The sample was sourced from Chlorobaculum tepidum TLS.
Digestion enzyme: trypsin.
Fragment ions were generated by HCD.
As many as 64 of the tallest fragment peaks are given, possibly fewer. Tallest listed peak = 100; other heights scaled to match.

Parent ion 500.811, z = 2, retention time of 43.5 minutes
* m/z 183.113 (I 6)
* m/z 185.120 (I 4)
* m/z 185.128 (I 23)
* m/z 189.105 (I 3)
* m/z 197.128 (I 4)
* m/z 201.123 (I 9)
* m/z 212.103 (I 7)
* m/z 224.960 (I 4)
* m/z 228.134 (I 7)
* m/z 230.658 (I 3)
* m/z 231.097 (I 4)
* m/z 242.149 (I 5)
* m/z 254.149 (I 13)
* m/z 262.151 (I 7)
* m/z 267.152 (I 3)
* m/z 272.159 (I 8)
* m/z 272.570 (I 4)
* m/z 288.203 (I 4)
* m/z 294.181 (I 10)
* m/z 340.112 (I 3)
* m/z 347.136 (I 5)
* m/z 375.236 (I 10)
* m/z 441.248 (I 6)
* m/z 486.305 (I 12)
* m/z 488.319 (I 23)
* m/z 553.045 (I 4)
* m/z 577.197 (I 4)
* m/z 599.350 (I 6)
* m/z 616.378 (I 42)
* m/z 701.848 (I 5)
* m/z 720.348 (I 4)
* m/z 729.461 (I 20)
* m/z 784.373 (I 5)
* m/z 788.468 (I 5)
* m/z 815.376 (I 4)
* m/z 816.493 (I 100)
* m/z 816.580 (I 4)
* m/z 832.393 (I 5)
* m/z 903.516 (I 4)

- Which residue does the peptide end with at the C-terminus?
  Arginine [R].

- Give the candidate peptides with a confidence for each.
  ALSLQLLSR
Conf.: confident, 99%

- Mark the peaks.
  y_2 at 262.151, y_3 at 375.236, y_4 at 488.319, y_5 at 616.378, y_6 at 729.461, y_7 at 816.493, b_2 at 185.128, b_3 at 272.159, y_5-17 at 599.350, b_3-18 at 254.149, internal LS-18 at 183.113, internal LS at 201.123, internal LQ at 242.149

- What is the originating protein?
  Phosphoribosylformylglycinamidine synthase subunit PurL (purL, Q8KD17), residues 409 to 417.